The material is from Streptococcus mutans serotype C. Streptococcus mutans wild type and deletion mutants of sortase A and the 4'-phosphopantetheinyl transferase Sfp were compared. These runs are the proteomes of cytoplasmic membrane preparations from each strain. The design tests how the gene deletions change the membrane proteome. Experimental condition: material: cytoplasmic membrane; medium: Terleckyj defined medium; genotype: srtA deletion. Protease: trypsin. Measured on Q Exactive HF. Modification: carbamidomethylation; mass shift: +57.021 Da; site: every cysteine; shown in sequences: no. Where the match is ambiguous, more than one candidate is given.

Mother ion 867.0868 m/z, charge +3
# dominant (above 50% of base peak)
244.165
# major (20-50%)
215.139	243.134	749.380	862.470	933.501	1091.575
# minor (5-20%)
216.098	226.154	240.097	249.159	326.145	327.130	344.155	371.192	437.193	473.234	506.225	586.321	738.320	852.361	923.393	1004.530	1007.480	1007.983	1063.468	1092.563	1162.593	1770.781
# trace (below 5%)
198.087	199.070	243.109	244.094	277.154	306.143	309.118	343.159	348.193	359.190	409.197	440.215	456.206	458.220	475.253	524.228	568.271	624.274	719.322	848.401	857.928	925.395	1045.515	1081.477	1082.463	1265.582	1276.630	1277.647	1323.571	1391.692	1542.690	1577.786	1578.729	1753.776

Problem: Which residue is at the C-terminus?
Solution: It is lysine (K).

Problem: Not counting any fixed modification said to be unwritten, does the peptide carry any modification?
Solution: None.

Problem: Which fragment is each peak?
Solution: 198.087 (internal-QS-H2O); 215.139 (a2); 216.098 (internal-QS); 226.154 (y2-H2O); 243.134 (b2); 244.165 (y2); 249.159 (internal-LY-CO); 277.154 (internal-LY); 326.145 (internal-QSQ-H2O); 327.130 (internal-NDP); 343.159 (internal-IND); 344.155 (internal-QSQ); 348.193 (internal-ALY); 359.190 (y3); 371.192 (b3); 437.193 (internal-PMAH); 440.215 (b4-H2O); 456.206 (y4-NH3); 458.220 (b4); 473.234 (y4); 506.225 (internal-YIND); 524.228 (internal-PMAHS); 568.271 (b5-H2O); 586.321 (y5); 719.322 (b13^2); 749.380 (y6); 857.928 (y16^2); 862.470 (y7); 933.501 (y8); 1004.530 (y9); 1007.480 (b19^2); 1007.983 (b19^2 iso1); 1091.575 (y10); 1162.593 (y11); 1276.630 (y12); 1391.692 (y13); 1577.786 (y15)

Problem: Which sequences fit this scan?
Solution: LEQSQPMAHSVDNASAALYINDPK 99%

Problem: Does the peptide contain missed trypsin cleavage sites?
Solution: It has none.

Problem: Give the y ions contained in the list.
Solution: y2, y3, y4, y5, y6, y7, y8, y9, y10, y11, y12, y13, y15 and y16.